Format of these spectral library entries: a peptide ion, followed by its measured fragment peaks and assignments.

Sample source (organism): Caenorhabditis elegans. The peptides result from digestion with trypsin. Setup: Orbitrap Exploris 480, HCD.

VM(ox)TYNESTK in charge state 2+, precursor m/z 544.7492
	<130.086, 2> y1-NH3
	<147.112, 5> y1
	<155.117, 3>
	<157.108, 4>
	<166.085, 36>
	<175.118, 2>
	<183.112, 2> b2-CH4SO
	<201.123, 2>
	<230.082, 4>
	<232.109, 1>
	<241.129, 2>
	<247.109, 6> b2
	<248.159, 3> y2
	<269.124, 2>
	<286.149, 4>
	<335.191, 5> y3
	<348.157, 2> b3
	<370.171, 2>
	<387.197, 5>
	<397.183, 1>
	<398.165, 4>
	<412.694, 1> y7-H2O++
	<415.191, 29>
	<440.193, 1>
	<454.212, 2>
	<463.215, 2>
	<464.234, 2> y4
	<486.208, 5> y8-H2O++
	<495.219, 2>
	<495.711, 1>
	<499.212, 6>
	<500.238, 3>
	<503.744, 3>
	<506.754, 1>
	<512.749, 5> precursor-CH4SO++
	<516.238, 100>
	<526.223, 2>
	<527.206, 8>
	<535.744, 2> precursor-H2O++
	<561.255, 1>
	<578.276, 6> y5
	<667.322, 2>
	<685.789, 1>
	<686.290, 2>
	<741.336, 9> y6
	<765.801, 2>
	<766.309, 3>
	<824.369, 4> y7-H2O
	<842.384, 29> y7
	<852.367, 2>
	<889.390, 1>
	<925.416, 4> y8-CH4SO
	<989.418, 5> y8
	<1014.365, 1>
Estimated confidence: very high

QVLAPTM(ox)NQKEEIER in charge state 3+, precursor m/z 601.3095
	<134.384, 7>
	<140.973, 6>
	<157.133, 7>
	<175.118, 20> y1
	<182.128, 26>
	<183.112, 27>
	<200.138, 52> a2
	<210.123, 22> b2-H2O
	<211.110, 7> b2-NH3
	<228.134, 17> b2
	<304.159, 7> y2
	<323.206, 8> b3-H2O
	<324.190, 29> b3-NH3
	<417.245, 7> y3
	<464.224, 17>
	<546.291, 9> y4
	<573.969, 21>
	<580.270, 58>
	<595.301, 50> precursor-H2O+++
	<596.781, 10> y9++
	<647.309, 21> y10++
	<663.832, 41> y11-CH4SO++
	<675.343, 8> y5
	<687.325, 14> y11-NH3++
	<695.829, 100> y11++
	<699.354, 13> y12-CH4SO++
	<731.350, 35> y12++
	<732.344, 12>
	<756.400, 9>
	<787.898, 29> y13++
	<788.886, 12>
	<803.423, 11> y6
	<1045.173, 7>
	<1045.497, 16>
	<1680.863, 9>
Estimated confidence: very high